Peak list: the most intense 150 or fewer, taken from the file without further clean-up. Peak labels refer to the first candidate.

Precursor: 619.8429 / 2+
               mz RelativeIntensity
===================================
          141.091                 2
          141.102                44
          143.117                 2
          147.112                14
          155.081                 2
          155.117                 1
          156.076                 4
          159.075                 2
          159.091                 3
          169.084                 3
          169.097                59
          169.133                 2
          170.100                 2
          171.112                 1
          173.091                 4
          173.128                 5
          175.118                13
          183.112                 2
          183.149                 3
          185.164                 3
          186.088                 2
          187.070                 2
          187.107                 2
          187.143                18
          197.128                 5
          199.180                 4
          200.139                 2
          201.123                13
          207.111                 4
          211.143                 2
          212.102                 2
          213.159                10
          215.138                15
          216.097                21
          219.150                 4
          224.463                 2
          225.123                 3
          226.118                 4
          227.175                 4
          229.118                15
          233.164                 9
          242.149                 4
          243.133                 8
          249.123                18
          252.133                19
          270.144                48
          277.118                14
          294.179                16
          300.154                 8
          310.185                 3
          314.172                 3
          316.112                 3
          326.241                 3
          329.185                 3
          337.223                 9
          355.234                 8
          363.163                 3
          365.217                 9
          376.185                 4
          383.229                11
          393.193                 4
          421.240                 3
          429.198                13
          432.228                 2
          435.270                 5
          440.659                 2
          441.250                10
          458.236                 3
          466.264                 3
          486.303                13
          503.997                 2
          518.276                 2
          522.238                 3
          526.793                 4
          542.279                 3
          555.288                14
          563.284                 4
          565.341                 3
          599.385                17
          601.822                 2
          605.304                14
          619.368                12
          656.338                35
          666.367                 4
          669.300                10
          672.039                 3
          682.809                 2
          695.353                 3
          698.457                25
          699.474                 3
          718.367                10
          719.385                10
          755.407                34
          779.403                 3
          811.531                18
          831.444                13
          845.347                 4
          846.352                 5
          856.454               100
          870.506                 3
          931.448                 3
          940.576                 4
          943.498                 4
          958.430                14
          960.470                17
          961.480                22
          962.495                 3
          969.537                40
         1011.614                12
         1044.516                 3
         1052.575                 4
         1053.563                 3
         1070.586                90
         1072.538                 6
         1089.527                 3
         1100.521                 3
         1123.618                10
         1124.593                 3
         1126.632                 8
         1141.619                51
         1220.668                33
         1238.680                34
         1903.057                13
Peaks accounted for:
- a2, 141.102
- y1, 147.112
- int. AT-H2O, 155.081
- b2, 169.097
- b2 13C, 170.100
- int. AT, 173.091
- int. TV-CO, 173.128
- int. TV-H2O, 183.112
- int. TL-CO, 187.143
- int. TL-H2O, 197.128
- int. TV, 201.123
- int. TL, 215.138
- int. TN, 216.097
- a3, 242.149
- b3-H2O, 252.133
- b3, 270.144
- y2, 294.179
- a4, 355.234
- int. TNF, 363.163
- b4-H2O, 365.217
- b4, 383.229
- y3, 441.250
- b5-H2O, 466.264
- y9-H2O++, 526.793
- y4, 555.288
- y5, 656.338
- y6, 755.407
- y7, 856.454
- y8, 969.537
- y9-H2O, 1052.575
- y9-NH3, 1053.563
- y9, 1070.586
- y10-H2O, 1123.618
- y10-NH3, 1124.593
- y10, 1141.619
- prec, 1238.680
Assignment: PATLTVTNFFK
Match probability: 99%
Modified residues: none
Calculated monoisotopic mass: 1237.6707 Da
Precursor mass error: +0.5 ppm
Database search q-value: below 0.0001
Residues the ladder does not order: none

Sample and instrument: Sample organism: Homo sapiens. Recorded for this sample: strain: HCT116; material: cells; treatment: doxorubicin and biotin; dose: doxorubicin 1 µM; biotin 50 µM; time: 24 h; medium: McCoy's 5A with dialyzed FBS; extract: streptavidin enrichment of biotinylated proteins. The protein sample was treated with trypsin for digestion. Tandem mass spectra were obtained on Q Exactive. The peak lists were processed by MaxQuant, which moves fragments of known charge to their 1+ m/z.